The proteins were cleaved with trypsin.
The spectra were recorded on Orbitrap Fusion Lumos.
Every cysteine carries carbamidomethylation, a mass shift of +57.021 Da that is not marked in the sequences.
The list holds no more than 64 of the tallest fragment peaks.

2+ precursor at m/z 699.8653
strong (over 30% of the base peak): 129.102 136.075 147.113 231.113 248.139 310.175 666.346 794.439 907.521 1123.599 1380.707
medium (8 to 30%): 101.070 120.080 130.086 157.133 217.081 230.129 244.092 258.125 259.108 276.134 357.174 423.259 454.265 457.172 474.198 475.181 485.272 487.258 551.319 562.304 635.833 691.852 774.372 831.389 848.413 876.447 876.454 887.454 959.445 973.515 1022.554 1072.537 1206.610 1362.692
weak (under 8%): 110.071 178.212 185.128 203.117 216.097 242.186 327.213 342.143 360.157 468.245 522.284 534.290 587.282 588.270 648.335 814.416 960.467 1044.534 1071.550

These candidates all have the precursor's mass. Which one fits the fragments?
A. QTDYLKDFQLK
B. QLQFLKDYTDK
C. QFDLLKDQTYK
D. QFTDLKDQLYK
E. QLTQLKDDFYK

D, QFTDLKDQLYK.

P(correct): 0.99
Fragment annotation: 147.113 -> y(1), 310.175 -> y(2), 423.259 -> y(3), 551.319 -> y(4), 666.346 -> y(5), 794.439 -> y(6), 907.521 -> y(7), 454.265 -> y(7)²⁺, 1022.554 -> y(8), 1123.599 -> y(9), 562.304 -> y(9)²⁺, 635.833 -> y(10)²⁺, 276.134 -> b(2), 848.413 -> b(7), 129.102 -> y(1)-H2O, 130.086 -> y(1)-NH3, 534.290 -> y(4)-NH3, 648.335 -> y(5)-H2O, 258.125 -> b(2)-H2O, 259.108 -> b(2)-NH3, 360.157 -> b(3)-NH3, 474.198 -> b(4)-H2O, 475.181 -> b(4)-NH3, 587.282 -> b(5)-H2O, 588.270 -> b(5)-NH3, 831.389 -> b(7)-NH3, 959.445 -> b(8)-NH3, 1071.550 -> b(9)-H2O, 1072.537 -> b(9)-NH3, 101.070 -> a(1), 248.139 -> a(2), 216.097 -> internal DQ-CO, 217.081 -> internal TD, 242.186 -> internal LK, 244.092 -> internal DQ, 357.174 -> internal DQL, 485.272 -> internal LKDQ, 120.080 -> immonium F, 136.075 -> immonium Y